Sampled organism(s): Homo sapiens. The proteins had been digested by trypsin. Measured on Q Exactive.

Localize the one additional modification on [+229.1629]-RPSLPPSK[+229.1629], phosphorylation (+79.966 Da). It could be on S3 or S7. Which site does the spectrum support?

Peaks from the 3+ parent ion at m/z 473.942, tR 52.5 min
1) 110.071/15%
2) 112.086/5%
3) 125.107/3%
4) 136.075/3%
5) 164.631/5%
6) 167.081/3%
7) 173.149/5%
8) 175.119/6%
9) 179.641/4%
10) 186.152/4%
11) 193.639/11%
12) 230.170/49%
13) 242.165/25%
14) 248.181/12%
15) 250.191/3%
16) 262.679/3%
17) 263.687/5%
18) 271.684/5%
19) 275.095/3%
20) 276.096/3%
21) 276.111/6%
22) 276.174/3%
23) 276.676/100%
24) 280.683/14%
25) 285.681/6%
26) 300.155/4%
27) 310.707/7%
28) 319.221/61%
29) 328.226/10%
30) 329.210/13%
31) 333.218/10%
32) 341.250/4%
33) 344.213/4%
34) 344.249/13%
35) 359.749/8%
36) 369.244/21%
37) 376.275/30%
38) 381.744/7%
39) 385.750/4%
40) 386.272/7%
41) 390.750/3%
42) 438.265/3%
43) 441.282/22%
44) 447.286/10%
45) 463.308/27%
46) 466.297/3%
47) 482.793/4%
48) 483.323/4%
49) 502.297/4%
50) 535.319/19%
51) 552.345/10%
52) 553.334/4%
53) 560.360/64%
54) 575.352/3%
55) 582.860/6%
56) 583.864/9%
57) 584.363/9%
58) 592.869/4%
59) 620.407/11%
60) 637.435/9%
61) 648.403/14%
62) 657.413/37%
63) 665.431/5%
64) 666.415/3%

Take y2 at 463.308, y3 at 560.360 and y4 at 657.413: this evidence fits S3 and not S7. Answer: S3 ([+229.1629]-RPS[+79.9663]LPPSK[+229.1629]).

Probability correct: 0.99
Assigned peaks: immonium R-NH3 (112.086), b1++ (193.639), intact tag (230.170), b2++ (242.165), b3-H3PO4++ (276.676), y3++ (280.683), y4++ (329.210), b4-H3PO4++ (333.218), y1 (376.275), b5-H3PO4++ (381.744), y5++ (385.750), b1 (386.272), prec-H3PO4+++ (441.282), y2 (463.308), b2-NH3 (466.297), b2 (483.323), b3-H3PO4 (552.345), y3 (560.360), y4 (657.413), b4-H3PO4 (665.431)